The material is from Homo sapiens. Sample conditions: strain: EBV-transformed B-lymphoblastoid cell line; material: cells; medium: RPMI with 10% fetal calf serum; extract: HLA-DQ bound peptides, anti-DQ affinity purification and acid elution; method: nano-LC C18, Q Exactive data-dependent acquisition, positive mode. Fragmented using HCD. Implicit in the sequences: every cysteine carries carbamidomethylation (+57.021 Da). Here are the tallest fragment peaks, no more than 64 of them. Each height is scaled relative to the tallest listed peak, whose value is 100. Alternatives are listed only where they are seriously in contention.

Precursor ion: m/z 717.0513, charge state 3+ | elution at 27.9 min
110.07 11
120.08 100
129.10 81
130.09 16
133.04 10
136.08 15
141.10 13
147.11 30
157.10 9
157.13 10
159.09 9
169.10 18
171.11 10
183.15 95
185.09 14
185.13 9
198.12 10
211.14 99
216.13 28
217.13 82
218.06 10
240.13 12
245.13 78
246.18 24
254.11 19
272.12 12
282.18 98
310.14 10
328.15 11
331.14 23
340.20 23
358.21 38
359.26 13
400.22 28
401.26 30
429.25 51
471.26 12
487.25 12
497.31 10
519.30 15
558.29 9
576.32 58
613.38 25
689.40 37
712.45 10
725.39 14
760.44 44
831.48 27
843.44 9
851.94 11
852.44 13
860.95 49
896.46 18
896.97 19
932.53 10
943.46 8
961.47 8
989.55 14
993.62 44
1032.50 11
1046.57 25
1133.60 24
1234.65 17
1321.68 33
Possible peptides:
- FPLAPSSKSTSGGTAALGCLVK (99%)
Modified residues: only the fixed ones
Formula: C94H157N25O30S
Precursor error: +3.3 ppm
Explained intensity: 84%
Order not shown by the fragments: F1-P2, P5-S7
Labelled peaks: 120.08: imm(F); 129.10: y1-H2O; 130.09: y1-NH3; 133.04: imm(C(cam)); 141.10: AP-CO internal; 147.11: y1; 157.10: PS-CO internal; 157.13: LA-CO internal; 169.10: AP internal; 171.11: LG internal; 183.15: PL-CO internal; 185.09: PS internal; 185.13: LA internal; 198.12: SK-H2O internal; 211.14: PL internal; 216.13: SK internal; 217.13: a2; 218.06: GC internal; 245.13: b2; 246.18: y2; 254.11: PSS-H2O internal; 272.12: PSS internal; 282.18: PLA internal; 331.14: LGC internal; 340.20: b3-H2O; 358.21: b3; 359.26: y3; 400.22: PSSK internal; 429.25: b4; 487.25: PSSKS internal; 519.30: y4; 576.32: y5; 689.40: y6; 725.39: y15(2+); 760.44: y7; 831.48: y8; 851.94: y18-H2O(2+); 852.44: y18-NH3(2+); 860.95: y18(2+); 932.53: y9; 989.55: y10; 1046.57: y11; 1133.60: y12; 1234.65: y13; 1321.68: y14